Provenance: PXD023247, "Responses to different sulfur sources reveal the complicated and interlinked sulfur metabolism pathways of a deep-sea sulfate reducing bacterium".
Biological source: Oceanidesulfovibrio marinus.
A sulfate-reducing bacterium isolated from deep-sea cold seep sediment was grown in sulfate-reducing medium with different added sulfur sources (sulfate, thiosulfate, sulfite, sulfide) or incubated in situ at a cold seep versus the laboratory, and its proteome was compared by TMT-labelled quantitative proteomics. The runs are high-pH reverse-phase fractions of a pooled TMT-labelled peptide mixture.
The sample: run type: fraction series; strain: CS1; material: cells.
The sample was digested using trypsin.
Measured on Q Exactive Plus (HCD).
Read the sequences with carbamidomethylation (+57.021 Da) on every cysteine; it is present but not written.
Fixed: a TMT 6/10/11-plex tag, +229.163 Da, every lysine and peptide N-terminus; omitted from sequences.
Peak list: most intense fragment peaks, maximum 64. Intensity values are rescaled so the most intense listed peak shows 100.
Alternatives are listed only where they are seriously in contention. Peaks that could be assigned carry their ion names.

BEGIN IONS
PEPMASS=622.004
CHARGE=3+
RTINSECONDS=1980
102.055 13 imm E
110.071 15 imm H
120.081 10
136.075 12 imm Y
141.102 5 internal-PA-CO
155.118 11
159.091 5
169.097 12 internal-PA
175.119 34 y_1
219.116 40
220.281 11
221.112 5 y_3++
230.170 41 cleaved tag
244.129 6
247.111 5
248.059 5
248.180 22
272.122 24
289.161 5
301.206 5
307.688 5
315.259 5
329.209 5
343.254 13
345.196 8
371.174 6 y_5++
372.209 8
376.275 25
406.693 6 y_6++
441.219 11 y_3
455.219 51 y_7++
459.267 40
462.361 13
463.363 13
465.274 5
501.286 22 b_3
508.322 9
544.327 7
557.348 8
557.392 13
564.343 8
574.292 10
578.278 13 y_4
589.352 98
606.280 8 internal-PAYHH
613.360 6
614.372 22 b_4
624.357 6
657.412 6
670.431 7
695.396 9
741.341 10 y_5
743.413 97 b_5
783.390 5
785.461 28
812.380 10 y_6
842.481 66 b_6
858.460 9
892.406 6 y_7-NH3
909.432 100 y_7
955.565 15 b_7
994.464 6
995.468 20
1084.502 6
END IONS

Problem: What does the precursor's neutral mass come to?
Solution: The m/z less the proton mass (1.00728), all multiplied by 3, is 1862.990 Da.

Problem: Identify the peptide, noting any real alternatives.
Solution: GDVLEVIPAYHHER (confidence 99%)

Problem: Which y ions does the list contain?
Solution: y1, y3, y4, y5, y6 and y7.

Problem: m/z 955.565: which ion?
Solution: The peak at m/z 955.565 belongs to b_7, i.e. the first 7 residues (GDVLEVI), charge 1+.